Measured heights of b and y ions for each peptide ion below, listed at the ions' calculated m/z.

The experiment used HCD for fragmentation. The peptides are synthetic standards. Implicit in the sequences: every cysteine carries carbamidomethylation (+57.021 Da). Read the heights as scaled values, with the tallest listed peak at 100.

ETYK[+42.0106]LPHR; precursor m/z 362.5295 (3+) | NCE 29
<pre>
- <156.593, 2> (y2^2)
- <175.119, 19> (y1)
- <205.119, 14> (y3^2)
- <261.661, 5> (y4^2)
- <312.178, 12> (y2)
- <346.714, 16> (y5^2)
- <409.231, 100> (y3)
- <428.245, 8> (y6^2)
- <522.315, 34> (y4)
- <692.420, 14> (y5)
</pre>

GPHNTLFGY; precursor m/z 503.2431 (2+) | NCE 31
<pre>
- <155.081, 3> (b2)
- <182.081, 93> (y1)
- <239.103, 100> (y2)
- <292.140, 4> (b3)
- <310.661, 4> (b6^2)
- <384.195, 2> (b7^2)
- <386.171, 16> (y3)
- <406.183, 6> (b4)
- <507.231, 7> (b5)
- <620.315, 35> (b6)
- <767.383, 30> (b7)
- <824.405, 24> (b8)
</pre>

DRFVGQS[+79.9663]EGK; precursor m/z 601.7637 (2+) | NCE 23
<pre>
- <147.113, 10> (y1)
- <204.134, 27> (y2)
- <272.135, 6> (b2)
- <333.177, 15> (y3)
- <419.204, 5> (b3)
- <500.175, 8> (y4)
- <518.272, 19> (b4)
- <544.250, 100> (y9^2)
- <575.294, 6> (b5)
- <685.255, 19> (y6)
- <703.352, 17> (b6)
- <784.324, 8> (y7)
- <931.392, 12> (y8)
- <999.393, 14> (b8)
- <1056.415, 12> (b9)
</pre>

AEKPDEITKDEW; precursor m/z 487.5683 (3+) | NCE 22
<pre>
- <201.087, 10> (b2)
- <205.097, 18> (y1)
- <271.134, 2> (b5^2)
- <329.182, 1> (b3)
- <335.656, 16> (b6^2)
- <339.658, 9> (y5^2)
- <392.198, 7> (b7^2)
- <396.200, 11> (y6^2)
- <442.722, 5> (b8^2)
- <449.167, 1> (y3)
- <541.262, 5> (b5)
- <564.283, 6> (b10^2)
- <566.761, 4> (y9^2)
- <577.262, 14> (y4)
- <628.804, 50> (b11^2)
- <630.809, 42> (y10^2)
- <670.304, 92> (b6)
- <678.309, 100> (y5)
- <695.330, 21> (y11^2)
- <783.388, 9> (b7)
- <791.393, 12> (y6)
- <884.436, 2> (b8)
- <920.436, 1> (y7)
- <1132.516, 2> (y9)
</pre>

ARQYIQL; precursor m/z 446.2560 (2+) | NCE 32
<pre>
- <132.102, 21> (y1)
- <228.146, 7> (b2)
- <260.137, 1> (b4^2)
- <260.160, 5> (y2)
- <356.204, 20> (b3)
- <519.267, 100> (b4)
- <632.352, 67> (b5)
- <760.410, 26> (b6)
</pre>

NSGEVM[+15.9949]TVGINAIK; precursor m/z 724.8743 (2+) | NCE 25
<pre>
- <147.113, 26> (y1)
- <202.082, 36> (b2)
- <260.197, 12> (y2)
- <331.234, 9> (y3)
- <388.146, 80> (b4)
- <445.277, 35> (y4)
- <481.771, 4> (y9^2)
- <487.215, 29> (b5)
- <531.305, 16> (y10^2)
- <558.361, 10> (y5)
- <615.382, 100> (y6)
- <624.337, 15> (y12^2)
- <634.250, 8> (b6)
- <667.853, 16> (y13^2)
- <714.451, 30> (y7)
- <735.298, 4> (b7)
- <815.499, 59> (y8)
- <834.366, 15> (b8)
- <891.388, 2> (b9)
- <962.534, 87> (y9)
- <1004.472, 5> (b10)
- <1061.602, 64> (y10)
- <1118.515, 1> (b11)
- <1247.666, 22> (y12)
- <1302.636, 4> (b13)
</pre>

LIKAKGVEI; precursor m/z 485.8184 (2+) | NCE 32
<pre>
- <132.102, 15> (y1)
- <227.175, 14> (b2)
- <261.145, 4> (y2)
- <355.270, 1> (b3)
- <355.750, 2> (b7^2)
- <372.734, 17> (y7^2)
- <420.271, 5> (b8^2)
- <426.307, 3> (b4)
- <429.276, 19> (y8^2)
- <545.329, 14> (y5)
- <611.424, 2> (b6)
- <616.366, 29> (y6)
- <710.492, 6> (b7)
- <744.461, 100> (y7)
- <839.535, 9> (b8)
- <857.545, 14> (y8)
</pre>